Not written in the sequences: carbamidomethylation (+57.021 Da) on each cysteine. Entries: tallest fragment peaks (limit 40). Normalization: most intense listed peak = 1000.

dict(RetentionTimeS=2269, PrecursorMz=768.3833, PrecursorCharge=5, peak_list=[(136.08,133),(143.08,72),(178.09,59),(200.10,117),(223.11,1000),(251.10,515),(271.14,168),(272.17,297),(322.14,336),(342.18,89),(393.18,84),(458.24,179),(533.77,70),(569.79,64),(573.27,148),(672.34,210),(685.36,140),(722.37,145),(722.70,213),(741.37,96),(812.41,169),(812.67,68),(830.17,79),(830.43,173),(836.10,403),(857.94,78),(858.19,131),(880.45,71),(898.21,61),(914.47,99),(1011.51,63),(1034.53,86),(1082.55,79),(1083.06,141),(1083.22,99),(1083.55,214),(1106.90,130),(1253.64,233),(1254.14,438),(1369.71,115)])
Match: SYAAQAAQAAYHVPPFPPHQQHAPATSVNKVN(deam)GEPR (90%)
PTMs: deamidation on N32
Precursor error: +0.8 ppm
Explained intensity: 79%
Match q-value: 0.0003
Protein's organism: Trichoplusia ni
Observed mass: 3836.880 Da
Peak annotations:
mz,ion
223.11,a2
251.10,b2
1254.14,y23(2+)+i
836.10,y23(3+)
322.14,b3
272.17,y2
1253.64,y23(2+)
1083.55,y10-17
722.70,y20(3+)+i
672.34,y6
458.24,y4
271.14,internal AAQ
573.27,y5
722.37,y20(3+)
1083.06,y20(2+)
685.36,y13(2+)
136.08,immonium Y
200.10,internal AQ
1369.71,y13
914.47,y8
342.18,internal AAQA
1034.53,y19(2+)
393.18,b4
143.08,internal AA

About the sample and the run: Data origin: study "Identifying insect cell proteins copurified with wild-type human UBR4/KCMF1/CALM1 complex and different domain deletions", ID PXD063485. The specimen is from Trichoplusia ni. Recorded for this sample: strain: High Five cells; material: purified recombinant human UBR4/KCMF1/CALM1 complex with copurified insect proteins; extract: HisTrap affinity and size-exclusion purification. Digested with trypsin. Acquisition details: instrument Orbitrap Exploris 480, fragmentation HCD.